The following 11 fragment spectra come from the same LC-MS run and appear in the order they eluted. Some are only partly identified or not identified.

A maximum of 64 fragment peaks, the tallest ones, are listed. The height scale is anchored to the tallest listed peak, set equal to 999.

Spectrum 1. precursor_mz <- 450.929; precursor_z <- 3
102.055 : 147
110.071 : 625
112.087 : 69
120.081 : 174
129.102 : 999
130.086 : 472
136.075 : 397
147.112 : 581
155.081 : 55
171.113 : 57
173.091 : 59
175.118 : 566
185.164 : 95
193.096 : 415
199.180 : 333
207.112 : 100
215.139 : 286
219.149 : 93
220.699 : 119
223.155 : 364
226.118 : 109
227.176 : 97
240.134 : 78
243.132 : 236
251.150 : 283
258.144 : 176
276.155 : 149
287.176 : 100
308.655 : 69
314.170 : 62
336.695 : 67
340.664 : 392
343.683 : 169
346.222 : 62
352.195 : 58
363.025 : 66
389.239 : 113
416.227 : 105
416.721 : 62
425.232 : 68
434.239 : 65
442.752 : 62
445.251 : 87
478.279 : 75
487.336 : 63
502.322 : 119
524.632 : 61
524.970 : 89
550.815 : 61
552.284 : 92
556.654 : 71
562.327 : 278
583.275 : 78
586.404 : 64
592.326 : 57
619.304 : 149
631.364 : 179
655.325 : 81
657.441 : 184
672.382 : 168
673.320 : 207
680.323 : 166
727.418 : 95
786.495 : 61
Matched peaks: 147.11 y1, 276.16 y2, 389.24 y3, 502.32 y4, 425.23 b8²⁺, 129.10 y1-H2O, 130.09 y1-NH3, 258.14 y2-H2O, 416.23 b8-H2O²⁺, 416.72 b8-NH3²⁺, 445.25 prec-NH3³⁺, 102.06 Imm-E, 110.07 Imm-H
Proposed sequence: NTGQVVHLLLEK
Reliability: favoured, 70%

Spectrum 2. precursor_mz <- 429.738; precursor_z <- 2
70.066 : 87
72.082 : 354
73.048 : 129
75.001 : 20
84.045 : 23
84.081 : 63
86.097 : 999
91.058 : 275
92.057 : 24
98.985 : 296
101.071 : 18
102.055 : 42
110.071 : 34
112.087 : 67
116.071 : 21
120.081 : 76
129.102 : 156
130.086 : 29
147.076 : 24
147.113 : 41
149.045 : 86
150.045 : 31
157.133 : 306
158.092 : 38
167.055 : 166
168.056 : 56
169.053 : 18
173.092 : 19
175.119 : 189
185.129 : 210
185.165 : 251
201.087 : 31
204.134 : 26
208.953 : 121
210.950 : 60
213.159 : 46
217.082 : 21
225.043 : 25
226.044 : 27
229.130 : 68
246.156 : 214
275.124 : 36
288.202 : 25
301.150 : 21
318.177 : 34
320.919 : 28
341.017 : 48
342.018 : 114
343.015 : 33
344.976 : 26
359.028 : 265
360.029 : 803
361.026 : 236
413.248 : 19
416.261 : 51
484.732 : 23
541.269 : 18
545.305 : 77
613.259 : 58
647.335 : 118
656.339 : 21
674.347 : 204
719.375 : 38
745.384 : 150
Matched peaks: nothing assigned
Proposed sequence: not identified

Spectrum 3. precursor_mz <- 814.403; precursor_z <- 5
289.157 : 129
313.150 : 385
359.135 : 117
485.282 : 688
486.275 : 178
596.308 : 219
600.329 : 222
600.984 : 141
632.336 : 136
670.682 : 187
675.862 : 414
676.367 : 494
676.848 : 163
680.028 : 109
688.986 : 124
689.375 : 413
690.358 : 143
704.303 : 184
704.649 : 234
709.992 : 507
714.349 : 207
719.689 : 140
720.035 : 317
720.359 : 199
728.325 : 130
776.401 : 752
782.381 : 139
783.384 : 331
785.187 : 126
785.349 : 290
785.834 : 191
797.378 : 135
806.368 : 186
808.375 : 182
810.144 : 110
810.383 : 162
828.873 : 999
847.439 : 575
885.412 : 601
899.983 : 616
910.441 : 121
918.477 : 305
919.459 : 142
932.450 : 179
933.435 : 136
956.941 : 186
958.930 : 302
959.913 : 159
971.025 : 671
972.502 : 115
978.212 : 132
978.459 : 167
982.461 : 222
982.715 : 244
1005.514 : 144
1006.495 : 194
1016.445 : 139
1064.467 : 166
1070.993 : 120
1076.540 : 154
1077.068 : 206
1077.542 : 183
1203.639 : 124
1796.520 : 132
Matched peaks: 932.45 y7, 728.33 y12²⁺, 785.35 y13²⁺, 828.87 y14²⁺, 885.41 y15²⁺, 958.93 y16²⁺, 1064.47 y18²⁺, 709.99 y18³⁺, 806.37 y21³⁺, 971.03 b20²⁺, 680.03 b21³⁺, 720.36 b8-H2O, 313.15 int. PQS, 359.14 int. PNM[Oxidation]
Proposed sequence: AAPQSPSVPKKPGPPVLSSDPNM[Oxidation]LSNEEAGHHFEQMLK
Reliability: uncertain, 60%

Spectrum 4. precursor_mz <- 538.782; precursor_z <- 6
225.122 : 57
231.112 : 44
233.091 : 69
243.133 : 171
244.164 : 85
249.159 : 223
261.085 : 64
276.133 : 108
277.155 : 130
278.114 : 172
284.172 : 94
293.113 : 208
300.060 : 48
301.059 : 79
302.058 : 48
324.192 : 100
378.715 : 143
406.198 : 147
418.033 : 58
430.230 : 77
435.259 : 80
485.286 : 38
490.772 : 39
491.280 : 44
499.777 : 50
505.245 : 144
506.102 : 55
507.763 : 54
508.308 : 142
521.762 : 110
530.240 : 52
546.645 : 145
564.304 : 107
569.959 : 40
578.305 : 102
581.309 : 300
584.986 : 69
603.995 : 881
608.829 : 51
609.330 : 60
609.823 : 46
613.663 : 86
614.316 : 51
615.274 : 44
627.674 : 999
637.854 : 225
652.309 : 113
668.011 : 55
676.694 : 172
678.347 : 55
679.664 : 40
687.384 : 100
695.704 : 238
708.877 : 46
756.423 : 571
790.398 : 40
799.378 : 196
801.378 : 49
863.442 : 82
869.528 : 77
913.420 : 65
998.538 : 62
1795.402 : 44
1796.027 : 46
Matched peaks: 284.17 y2, 581.31 y9²⁺, 609.82 y10²⁺, 678.35 y11²⁺, 863.44 y14²⁺, 613.66 y15³⁺, 668.01 y16³⁺, 615.27 b5, 521.76 b9²⁺, 578.31 b10²⁺, 790.40 y13-NH3²⁺
Proposed sequence: AREEEKGIELAYLEQLHGQHEAWLIHK
Reliability: probable, 90%

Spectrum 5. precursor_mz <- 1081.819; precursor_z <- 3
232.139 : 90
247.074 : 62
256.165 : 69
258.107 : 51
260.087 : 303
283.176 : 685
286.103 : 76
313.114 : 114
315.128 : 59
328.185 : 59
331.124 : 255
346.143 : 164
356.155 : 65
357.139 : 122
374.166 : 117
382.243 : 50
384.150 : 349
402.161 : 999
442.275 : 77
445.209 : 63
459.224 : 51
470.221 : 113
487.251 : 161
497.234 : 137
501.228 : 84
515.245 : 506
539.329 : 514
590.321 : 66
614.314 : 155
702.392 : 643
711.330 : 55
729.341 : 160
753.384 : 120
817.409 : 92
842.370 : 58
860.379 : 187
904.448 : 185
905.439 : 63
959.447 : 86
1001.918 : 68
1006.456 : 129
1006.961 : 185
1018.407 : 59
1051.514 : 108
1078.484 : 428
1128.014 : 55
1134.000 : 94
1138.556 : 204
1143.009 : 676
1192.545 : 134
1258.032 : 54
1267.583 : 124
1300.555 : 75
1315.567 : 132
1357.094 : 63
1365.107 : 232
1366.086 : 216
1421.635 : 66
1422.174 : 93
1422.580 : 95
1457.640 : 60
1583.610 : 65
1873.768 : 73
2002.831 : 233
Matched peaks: nothing assigned
Proposed sequence: not identified

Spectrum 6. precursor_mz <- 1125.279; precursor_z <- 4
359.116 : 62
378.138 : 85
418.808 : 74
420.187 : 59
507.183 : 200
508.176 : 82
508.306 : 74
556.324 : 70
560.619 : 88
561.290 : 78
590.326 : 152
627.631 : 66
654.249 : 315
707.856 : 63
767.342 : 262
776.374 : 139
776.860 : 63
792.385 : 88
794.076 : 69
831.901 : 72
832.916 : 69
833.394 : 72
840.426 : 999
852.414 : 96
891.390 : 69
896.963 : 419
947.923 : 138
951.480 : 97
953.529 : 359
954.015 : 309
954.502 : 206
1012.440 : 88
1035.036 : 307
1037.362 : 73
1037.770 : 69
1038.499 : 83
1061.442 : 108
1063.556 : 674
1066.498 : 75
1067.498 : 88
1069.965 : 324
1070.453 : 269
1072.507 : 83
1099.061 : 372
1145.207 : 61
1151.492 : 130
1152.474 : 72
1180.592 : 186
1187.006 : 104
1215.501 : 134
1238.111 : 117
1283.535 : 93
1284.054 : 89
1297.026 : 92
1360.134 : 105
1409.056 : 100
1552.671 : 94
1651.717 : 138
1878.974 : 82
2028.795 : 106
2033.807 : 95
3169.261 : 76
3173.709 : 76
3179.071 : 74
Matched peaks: 590.33 y5, 852.41 y7, 707.86 y12²⁺, 840.43 y15²⁺, 560.62 y15³⁺, 896.96 y16²⁺, 953.53 y17²⁺, 1035.04 y18²⁺, 1063.56 y19²⁺, 1099.06 y20²⁺, 1180.59 y21²⁺, 1238.11 y22²⁺, 378.14 b3, 507.18 b4, 654.25 b5, 767.34 b6, 1066.50 b8, 1552.67 b12, 776.86 b12²⁺, 947.92 b15²⁺, 1012.44 b16²⁺, 1069.97 b17²⁺, 1151.49 b18²⁺, 1187.01 b19²⁺, 1215.50 b20²⁺, 1297.03 b21²⁺, 831.90 y15-NH3²⁺, 1061.44 b17-NH3²⁺, 1038.50 a8, 359.12 int. NED, 1067.50 b8 isotope
Proposed sequence: [Gln->pyro-Glu]-QHEEFIWLHDSFVENEDYAGYIIPPAPPRPDFDASREK
Reliability: probable, 90%

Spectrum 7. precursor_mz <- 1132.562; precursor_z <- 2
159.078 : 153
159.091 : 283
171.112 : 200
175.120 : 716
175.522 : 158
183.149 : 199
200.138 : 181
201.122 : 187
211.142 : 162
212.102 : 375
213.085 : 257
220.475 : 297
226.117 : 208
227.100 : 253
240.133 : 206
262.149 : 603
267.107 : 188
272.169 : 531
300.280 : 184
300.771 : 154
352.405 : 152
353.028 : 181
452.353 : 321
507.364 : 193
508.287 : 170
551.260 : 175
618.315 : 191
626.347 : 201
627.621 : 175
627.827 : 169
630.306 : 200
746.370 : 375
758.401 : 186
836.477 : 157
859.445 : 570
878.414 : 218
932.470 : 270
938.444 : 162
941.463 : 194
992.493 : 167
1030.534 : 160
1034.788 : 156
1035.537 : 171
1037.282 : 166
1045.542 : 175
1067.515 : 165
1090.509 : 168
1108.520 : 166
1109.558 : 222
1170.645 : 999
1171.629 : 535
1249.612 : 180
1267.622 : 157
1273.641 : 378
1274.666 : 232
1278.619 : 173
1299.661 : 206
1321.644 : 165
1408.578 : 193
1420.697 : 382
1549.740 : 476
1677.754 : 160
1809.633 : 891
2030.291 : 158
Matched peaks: 175.12 y1, 262.15 y2, 618.32 y5, 746.37 y6, 859.45 y7, 1170.65 y10, 1273.64 y11, 1420.70 y12, 1549.74 y13, 171.11 b2, 1067.52 y19-NH3²⁺, 240.13 b3-H2O
Proposed sequence: IGSSELQEFCPTILQQLDSR
Reliability: probable, 90%

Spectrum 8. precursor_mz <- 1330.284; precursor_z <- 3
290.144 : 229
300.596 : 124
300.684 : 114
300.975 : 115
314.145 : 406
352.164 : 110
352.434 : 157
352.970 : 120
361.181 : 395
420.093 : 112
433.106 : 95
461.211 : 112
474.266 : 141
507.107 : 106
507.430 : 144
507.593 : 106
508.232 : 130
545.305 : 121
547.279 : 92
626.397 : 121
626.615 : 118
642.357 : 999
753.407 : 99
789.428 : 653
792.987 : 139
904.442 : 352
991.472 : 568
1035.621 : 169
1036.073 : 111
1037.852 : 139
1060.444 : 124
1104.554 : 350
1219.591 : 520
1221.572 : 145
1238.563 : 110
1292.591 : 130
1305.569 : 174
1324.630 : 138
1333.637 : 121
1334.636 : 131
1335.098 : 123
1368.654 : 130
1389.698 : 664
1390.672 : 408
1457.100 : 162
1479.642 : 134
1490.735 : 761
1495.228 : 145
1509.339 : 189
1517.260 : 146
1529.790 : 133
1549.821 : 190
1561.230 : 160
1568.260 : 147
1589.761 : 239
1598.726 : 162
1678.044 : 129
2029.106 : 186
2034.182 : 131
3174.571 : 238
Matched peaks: 290.14 y2, 361.18 y3, 474.27 y4, 545.31 y5, 642.36 y6, 789.43 y7, 904.44 y8, 991.47 y9, 1104.55 y10, 1219.59 y11, 1389.70 y13, 1490.74 y14, 314.15 b3, 461.21 b4, 1060.44 b10-NH3, 1324.63 prec-NH3³⁺
Proposed sequence: NQAFGMNNSLSSNIFNGTDGSENVTGLDLSDFPALADR
Reliability: probable, 90%

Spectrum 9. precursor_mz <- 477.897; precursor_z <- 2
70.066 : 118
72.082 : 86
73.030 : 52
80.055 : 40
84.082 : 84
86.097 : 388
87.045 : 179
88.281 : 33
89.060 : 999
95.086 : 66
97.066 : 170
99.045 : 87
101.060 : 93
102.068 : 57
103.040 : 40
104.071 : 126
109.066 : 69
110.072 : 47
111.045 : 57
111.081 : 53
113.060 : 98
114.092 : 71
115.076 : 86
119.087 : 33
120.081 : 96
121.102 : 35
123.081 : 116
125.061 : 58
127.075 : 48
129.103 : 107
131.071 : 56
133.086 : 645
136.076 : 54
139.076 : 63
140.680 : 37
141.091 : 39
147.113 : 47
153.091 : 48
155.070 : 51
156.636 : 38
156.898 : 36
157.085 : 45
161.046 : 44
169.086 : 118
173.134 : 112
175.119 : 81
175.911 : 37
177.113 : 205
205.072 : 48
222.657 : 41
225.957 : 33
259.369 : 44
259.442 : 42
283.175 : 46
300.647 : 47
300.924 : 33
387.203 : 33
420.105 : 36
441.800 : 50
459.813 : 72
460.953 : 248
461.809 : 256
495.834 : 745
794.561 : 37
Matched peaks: nothing assigned
Proposed sequence: unknown

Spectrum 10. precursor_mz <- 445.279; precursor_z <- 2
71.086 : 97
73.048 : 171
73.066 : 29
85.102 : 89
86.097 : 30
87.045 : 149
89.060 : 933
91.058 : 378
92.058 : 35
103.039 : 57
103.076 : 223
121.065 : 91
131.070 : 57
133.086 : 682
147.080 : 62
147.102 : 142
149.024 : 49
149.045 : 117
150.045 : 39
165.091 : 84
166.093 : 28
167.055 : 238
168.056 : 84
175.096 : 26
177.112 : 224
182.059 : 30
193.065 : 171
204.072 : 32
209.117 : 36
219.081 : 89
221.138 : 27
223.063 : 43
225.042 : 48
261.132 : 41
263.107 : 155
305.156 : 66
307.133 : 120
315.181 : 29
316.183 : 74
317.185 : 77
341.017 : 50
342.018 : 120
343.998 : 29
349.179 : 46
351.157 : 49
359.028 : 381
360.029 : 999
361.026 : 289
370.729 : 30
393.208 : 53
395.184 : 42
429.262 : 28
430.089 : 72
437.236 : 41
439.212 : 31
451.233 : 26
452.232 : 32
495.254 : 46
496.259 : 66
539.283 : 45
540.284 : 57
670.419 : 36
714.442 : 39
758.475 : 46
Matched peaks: nothing assigned
Proposed sequence: not identified

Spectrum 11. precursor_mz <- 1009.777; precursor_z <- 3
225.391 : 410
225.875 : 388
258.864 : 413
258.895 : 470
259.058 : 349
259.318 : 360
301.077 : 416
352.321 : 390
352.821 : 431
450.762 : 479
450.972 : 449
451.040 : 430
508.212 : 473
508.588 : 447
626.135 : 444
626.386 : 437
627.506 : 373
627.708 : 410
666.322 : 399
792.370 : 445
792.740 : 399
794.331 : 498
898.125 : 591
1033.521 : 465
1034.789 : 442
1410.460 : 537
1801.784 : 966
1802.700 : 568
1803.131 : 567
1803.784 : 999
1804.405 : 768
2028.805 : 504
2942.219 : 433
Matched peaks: nothing assigned
Proposed sequence: unassigned

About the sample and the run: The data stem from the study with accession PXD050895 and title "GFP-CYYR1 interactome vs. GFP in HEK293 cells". Organism(s): Homo sapiens. The study asks which proteins interact with the previously uncharacterised protein CYYR1. HEK293 cells were transfected with GFP-CYYR1 or GFP alone, and lysates were purified on GFP-Trap resin and compared by label-free quantitative proteomics, with five biological replicates per condition. The digestion used trypsin. Setup: Q Exactive HF-X, HCD.